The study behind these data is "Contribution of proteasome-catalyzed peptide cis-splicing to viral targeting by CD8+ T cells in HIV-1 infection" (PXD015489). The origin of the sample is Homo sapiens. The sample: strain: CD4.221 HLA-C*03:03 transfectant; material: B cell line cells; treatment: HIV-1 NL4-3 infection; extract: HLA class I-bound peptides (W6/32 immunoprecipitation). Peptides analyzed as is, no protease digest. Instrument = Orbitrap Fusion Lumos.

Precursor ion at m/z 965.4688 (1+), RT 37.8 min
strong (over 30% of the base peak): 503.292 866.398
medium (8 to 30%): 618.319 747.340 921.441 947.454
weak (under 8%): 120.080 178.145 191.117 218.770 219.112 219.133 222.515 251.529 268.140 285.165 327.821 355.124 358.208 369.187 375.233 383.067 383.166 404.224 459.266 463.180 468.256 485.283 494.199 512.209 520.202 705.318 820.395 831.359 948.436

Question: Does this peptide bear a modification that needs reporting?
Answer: No reportable modification.

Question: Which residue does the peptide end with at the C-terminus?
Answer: Valine (V)

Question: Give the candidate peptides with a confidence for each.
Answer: FAEDGARTV, probability 99%

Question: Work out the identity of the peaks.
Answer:
219.13 y2 +TV
375.23 y3 +R
503.29 y5 +GA
618.32 y6 +D
219.11 b2 +FA
463.18 b4 +ED
520.20 b5 +G
747.34 b7 +AR
485.28 y5-H2O
831.36 b8-NH3
191.12 a2
947.45 parent-H2O
948.44 parent-NH3
285.17 int. GAR
120.08 Imm-F